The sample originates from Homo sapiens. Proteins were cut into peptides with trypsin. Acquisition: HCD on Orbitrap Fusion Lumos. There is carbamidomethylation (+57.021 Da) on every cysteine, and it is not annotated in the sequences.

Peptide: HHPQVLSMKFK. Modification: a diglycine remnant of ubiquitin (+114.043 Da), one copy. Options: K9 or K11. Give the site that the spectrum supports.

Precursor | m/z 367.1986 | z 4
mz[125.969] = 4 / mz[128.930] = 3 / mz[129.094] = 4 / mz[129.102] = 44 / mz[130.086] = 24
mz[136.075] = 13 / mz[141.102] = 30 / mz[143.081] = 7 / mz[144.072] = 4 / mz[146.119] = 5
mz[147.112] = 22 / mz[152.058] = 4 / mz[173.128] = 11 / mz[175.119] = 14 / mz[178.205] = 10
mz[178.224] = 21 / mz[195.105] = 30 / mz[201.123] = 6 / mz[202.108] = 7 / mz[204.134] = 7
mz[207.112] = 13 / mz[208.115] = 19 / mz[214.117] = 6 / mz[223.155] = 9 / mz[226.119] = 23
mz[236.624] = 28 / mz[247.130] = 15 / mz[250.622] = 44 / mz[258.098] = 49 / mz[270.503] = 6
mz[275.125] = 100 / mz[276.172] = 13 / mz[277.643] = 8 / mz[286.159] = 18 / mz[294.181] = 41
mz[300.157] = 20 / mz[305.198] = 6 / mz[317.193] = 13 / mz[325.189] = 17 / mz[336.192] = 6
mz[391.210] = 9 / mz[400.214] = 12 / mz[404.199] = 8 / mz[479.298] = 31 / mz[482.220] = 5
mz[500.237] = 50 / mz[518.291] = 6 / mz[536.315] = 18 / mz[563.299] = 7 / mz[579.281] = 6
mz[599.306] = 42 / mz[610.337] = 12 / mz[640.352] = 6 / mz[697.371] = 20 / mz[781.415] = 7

K9 bears the modification, and the peptide is HHPQVLSMK(gg)FK. The ions y1 at 147.112 and y2 at 294.181 fit K9 and not K11.

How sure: almost certain, 99%
Labelled peaks:
- b2, 275.125
- b4, 500.237
- y1-H2O, 129.102
- b4 2+, 250.622
- b5, 599.306
- y2, 294.181
- y1-NH3, 130.086
- int PQ, 226.119
- y1, 147.112
- b5 2+, 300.157
- y3, 536.315
- int PQV, 325.189
- a2, 247.130
- y2-H2O, 276.172
- b7 2+, 400.214
- int LS-CO, 173.128
- b7-H2O 2+, 391.210
- b7-H2O, 781.415
- int LS, 201.123